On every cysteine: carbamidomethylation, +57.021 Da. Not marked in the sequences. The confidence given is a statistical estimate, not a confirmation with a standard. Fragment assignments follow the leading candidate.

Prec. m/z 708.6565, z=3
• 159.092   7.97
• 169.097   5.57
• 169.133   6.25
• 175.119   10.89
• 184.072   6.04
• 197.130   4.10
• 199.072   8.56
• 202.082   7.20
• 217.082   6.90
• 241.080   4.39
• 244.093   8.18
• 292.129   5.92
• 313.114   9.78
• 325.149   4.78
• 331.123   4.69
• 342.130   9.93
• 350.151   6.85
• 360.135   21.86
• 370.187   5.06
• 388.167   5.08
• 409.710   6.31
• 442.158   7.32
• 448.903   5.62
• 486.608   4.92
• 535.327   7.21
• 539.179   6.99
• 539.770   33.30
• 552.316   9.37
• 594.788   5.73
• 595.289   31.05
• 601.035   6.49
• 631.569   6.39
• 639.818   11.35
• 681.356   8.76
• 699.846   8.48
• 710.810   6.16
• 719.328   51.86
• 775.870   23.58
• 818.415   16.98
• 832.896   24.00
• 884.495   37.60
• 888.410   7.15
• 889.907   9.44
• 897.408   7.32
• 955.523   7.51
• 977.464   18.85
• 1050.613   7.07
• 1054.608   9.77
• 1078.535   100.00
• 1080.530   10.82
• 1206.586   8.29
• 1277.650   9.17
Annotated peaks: {"y1+": 175.119, "y4+": 552.316, "y5+": 681.356, "y6+": 818.415, "y6++": 409.710, "y8+": 1078.535, "y8++": 539.770, "y9+": 1206.586, "y10+": 1277.650, "y11++": 719.328, "y12++": 775.870, "y13++": 832.896, "y14++": 897.408, "b3+": 202.082, "b4+": 331.123, "y9-H2O++": 594.788, "y9-NH3++": 595.289, "y11-NH3++": 710.810, "y14-H2O++": 888.410, "b3-H2O+": 184.072, "b4-H2O+": 313.114, "b5-H2O+": 442.158, "internal SE-H2O": 199.072, "internal SE": 217.082, "internal EN": 244.093, "internal CAQ": 360.135, "internal NLC": 388.167}
Possible peptides:
1. GGSEENLCAQPYHEIYTR, 99%
Formula: C90H134N26O32S; Error: +4.6 ppm; Backbone bonds with an ion: 12 of 17; Protein match: Lymphocyte antigen 75 (Ly75, Q60767); Protein positions: 143-160; Order not shown by the fragments: G1-S3, P11-Y12, I15-T17

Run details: The sample material stems from Mus musculus. The sample: strain: EMT6; tumor type: breast cancer; extract: membrane-enriched fraction. The proteins were cleaved with trypsin. Instrument: Q Exactive (fragmentation by HCD).